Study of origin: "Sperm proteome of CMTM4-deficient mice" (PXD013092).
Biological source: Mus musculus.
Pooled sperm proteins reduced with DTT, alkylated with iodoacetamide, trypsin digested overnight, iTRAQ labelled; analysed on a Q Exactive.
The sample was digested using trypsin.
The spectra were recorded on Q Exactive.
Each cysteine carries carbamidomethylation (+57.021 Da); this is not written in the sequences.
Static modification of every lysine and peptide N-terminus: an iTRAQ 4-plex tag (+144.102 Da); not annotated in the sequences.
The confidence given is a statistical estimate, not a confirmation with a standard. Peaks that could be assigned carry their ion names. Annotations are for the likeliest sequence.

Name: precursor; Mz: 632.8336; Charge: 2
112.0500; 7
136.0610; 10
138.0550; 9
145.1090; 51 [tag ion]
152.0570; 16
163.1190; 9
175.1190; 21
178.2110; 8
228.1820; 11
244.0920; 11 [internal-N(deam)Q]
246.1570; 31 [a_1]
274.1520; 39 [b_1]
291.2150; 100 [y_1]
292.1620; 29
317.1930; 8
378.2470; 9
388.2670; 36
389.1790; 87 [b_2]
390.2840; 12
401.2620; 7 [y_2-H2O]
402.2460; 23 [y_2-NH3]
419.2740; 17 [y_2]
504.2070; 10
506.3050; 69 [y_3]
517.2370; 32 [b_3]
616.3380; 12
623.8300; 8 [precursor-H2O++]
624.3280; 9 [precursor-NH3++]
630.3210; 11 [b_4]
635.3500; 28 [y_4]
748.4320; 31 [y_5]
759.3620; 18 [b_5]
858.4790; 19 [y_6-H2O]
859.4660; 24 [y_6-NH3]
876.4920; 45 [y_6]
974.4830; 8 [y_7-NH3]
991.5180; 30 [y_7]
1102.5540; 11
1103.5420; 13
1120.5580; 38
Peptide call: EN(deam)QLESQK
P(correct): 99%
PTMs: deamidation on N2
Molecular formula: C47[13C]6H89N13[15N]2O20
Monoisotopic mass: 1263.6550 Da
Intensity explained: 72%
Bonds covered: 7 of 7
Precursor neutral mass: 1263.653 Da